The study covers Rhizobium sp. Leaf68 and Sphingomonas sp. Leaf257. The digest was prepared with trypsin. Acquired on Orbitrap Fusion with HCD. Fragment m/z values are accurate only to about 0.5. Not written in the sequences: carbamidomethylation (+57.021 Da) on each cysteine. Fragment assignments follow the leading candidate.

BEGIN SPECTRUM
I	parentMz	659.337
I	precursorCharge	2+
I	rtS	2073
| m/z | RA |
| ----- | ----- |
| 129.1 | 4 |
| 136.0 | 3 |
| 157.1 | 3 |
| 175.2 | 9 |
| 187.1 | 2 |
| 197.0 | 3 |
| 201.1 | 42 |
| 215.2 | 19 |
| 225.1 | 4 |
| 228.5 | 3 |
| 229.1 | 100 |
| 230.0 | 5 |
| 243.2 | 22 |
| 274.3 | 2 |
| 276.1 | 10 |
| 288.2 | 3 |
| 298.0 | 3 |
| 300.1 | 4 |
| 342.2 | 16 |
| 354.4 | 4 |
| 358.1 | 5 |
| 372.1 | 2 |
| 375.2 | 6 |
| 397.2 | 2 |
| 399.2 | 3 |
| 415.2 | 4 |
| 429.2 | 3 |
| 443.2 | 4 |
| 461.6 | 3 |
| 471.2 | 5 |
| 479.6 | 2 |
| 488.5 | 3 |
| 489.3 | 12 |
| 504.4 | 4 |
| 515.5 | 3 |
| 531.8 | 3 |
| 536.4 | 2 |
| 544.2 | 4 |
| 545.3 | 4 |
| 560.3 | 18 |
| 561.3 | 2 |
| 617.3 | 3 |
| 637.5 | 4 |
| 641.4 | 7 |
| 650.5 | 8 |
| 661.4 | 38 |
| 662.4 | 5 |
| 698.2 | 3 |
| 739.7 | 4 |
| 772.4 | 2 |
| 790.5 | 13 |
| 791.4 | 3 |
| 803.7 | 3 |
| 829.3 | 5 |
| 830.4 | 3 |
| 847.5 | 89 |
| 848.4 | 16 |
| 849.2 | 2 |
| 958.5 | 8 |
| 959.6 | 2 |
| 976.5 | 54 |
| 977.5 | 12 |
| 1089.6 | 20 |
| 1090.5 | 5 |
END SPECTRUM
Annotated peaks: 175.2 y1, 276.1 y2, 375.2 y3, 489.3 y4, 560.3 y5, 661.4 y6, 790.5 y7, 847.5 y8, 976.5 y9, 1089.6 y10, 229.1 b2, 342.2 b3, 471.2 b4, 157.1 y1-H2O, 358.1 y3-NH3, 772.4 y7-H2O, 958.5 y9-H2O, 201.1 a2, 443.2 a4, 650.5 prec-H2O²⁺, 561.3 y5 iso1, 662.4 y6 iso1, 791.4 y7 iso1, 848.4 y8 iso1, 959.6 y9-H2O iso1, 977.5 y9 iso1, 1090.5 y10 iso1
Matches:
#1 VEIEGETANVTR, probability 99%
Modified residues: none
Matched intensity: 76%
Neutral mass: 1316.659 Da
Stretches of unproven order: V1-E2